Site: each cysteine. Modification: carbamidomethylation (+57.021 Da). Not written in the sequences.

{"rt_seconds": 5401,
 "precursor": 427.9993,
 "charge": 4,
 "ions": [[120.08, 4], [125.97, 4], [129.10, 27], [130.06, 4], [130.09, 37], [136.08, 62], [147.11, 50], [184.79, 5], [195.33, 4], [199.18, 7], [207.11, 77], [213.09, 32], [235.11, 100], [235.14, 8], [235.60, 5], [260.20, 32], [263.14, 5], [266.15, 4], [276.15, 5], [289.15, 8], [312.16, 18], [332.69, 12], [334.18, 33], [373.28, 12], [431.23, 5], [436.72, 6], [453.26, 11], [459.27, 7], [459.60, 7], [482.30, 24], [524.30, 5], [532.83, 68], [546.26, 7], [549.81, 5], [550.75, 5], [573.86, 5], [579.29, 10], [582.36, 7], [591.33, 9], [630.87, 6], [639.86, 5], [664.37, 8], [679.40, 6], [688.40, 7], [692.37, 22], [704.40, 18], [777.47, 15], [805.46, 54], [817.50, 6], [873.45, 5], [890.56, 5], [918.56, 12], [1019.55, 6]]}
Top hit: AYVPDVTGRYTILIK
Confidence in the match: 90%
Molecular formula: C80H129N19O22; Monoisotopic mass: 1707.9560 Da; Error: +7.1 ppm; Explained intensity: 69%; Bonds covered: 9 of 14; Specificity: one end was not made by the enzyme
Peaks accounted for:
y1-H2O: 129.10
y1-NH3: 130.09
immonium Y: 136.08
y1: 147.11
a2: 207.11
int(PD): 213.09
b2: 235.11
y2: 260.20
int(VPD): 312.16
b3: 334.18
y3: 373.28
b4: 431.23
y12^3+: 459.27
y12^3+ isotope: 459.60
y8^2+: 482.30
y9^2+: 532.83
b5: 546.26
y10^2+: 582.36
y11-H2O^2+: 630.87
y11^2+: 639.86
y12-H2O^2+: 679.40
y12^2+: 688.40

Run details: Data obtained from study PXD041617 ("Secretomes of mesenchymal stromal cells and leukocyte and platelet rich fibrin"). Taxonomy: Homo sapiens. Conditioned media (48 h supplement-free culture or L-PRF), 3 kDa ultrafiltration, BCA assay, 10 µg protein trypsin digested; 0.5 µg peptides on Ultimate 3000 nano-LC with Orbitrap Exploris 480, label-free quantitation. Experimental condition: material: L-PRF conditioned medium; extract: conditioned medium, 3 kDa ultrafiltration. Proteins were subjected to digestion with trypsin. Ion dissociation was performed by HCD.